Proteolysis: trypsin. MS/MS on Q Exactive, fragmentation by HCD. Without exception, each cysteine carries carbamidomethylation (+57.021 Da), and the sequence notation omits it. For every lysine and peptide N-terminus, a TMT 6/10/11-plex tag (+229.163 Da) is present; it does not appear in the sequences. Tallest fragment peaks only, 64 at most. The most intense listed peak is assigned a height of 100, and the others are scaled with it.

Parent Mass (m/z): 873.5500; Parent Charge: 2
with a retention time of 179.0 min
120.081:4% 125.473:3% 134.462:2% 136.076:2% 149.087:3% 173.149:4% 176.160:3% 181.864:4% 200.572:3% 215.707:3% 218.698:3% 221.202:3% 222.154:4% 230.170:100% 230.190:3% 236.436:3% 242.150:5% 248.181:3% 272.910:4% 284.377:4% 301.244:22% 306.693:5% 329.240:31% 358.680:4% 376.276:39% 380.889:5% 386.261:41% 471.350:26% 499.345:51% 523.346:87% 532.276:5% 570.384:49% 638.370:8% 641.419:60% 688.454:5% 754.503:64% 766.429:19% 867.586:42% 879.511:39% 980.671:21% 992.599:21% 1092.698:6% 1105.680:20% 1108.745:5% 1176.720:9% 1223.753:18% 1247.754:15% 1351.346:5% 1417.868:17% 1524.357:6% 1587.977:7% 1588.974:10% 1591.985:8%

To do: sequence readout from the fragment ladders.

Precursor: m/z 873.5500; charge: 2+; neutral mass: 1745.085 Da.

From a start of water plus a proton (19.018), the y ions read from the C-terminal end:
y1 376.276: +357.258 = K(+229.16)
y2 523.346: +147.070 = F
y3 638.370: +115.024 = D
y4 766.429: +128.059 = Q
y5 879.511: +113.082 = L/I
y6 992.599: +113.088 = L/I
y7 1105.680: +113.081 = L/I
y8 1176.720: +71.040 = A
y9 1247.754: +71.034 = A
y11 1417.868: +170.114 = perhaps A + V, or G + L/I (order unknown)
Last y ion to MH+: 328.22 = V with the terminal +229.16

b ladder (N-terminus first), start = proton (1.007):
b1 329.240: +328.233 = V with the terminal +229.16
b2 386.261: +57.021 = G
b3 499.345: +113.084 = L/I
b4 570.384: +71.039 = A
b5 641.419: +71.035 = A
b6 754.503: +113.084 = L/I
b7 867.586: +113.083 = L/I
b8 980.671: +113.085 = L/I
b9 1108.745: +128.074 = Q
b10 1223.753: +115.008 = D
What remains between the final b ion and the whole peptide (MH+, less water)? 504.33 = perhaps F + K(+229.16) (order unknown)

Peptide matched to the spectrum: VGLAALIIQDFK, computed mass 1745.086 Da. The ladders do not distinguish L from I.

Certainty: 0.99
Marked peaks: 376.276 is y1, 523.346 is y2, 638.370 is y3, 766.429 is y4, 879.511 is y5, 992.599 is y6, 1105.680 is y7, 1176.720 is y8, 1247.754 is y9, 1417.868 is y11, 329.240 is b1, 386.261 is b2, 499.345 is b3, 570.384 is b4, 641.419 is b5, 754.503 is b6, 867.586 is b7, 980.671 is b8, 1108.745 is b9, 1223.753 is b10, 301.244 is a1, 471.350 is a3, 242.150 is internal IQ, 120.081 is immonium F, 230.170 is cleaved tag